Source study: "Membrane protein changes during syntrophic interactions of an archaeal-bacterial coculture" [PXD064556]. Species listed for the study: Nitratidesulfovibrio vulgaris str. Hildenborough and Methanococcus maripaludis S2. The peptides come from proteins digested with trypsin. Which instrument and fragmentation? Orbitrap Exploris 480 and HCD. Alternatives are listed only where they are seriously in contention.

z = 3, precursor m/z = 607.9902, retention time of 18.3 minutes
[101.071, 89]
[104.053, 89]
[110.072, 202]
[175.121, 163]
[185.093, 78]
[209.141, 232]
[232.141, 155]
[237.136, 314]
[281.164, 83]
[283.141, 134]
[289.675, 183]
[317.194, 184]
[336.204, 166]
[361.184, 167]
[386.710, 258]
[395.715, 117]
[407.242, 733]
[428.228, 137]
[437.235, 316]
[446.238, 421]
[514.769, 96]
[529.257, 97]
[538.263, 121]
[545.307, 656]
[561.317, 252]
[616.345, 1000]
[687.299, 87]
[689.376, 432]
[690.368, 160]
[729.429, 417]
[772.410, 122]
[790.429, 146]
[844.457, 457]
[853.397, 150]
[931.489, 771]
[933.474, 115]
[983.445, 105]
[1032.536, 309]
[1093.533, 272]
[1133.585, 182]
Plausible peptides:
1. HVVAPGQTTSDLAVEAAR	0.99
Calculated monoisotopic mass: 1820.9381 Da | Backbone bonds with an ion: 14 of 17 | From protein: Beta-ketoacyl-[acyl-carrier-protein] synthase III (fabH, Q72CS6) | Protein positions: 45-62
Peaks accounted for:
ion	m/z
imm(Q)	101.071
imm(H)	110.072
y1	175.121
a2	209.141
b2	237.136
b6++	281.164
PGQ internal	283.141
y3	317.194
b3	336.204
b8-H2O++	386.710
b8++	395.715
b4	407.242
y4-H2O	428.228
b9-H2O++	437.235
y4	446.238
b11-H2O++	538.263
y5	545.307
b6	561.317
y6	616.345
b7	689.376
y7	729.429
b8-H2O	772.410
b8	790.429
y8	844.457
y9	931.489
y10	1032.536
b11	1093.533
y11	1133.585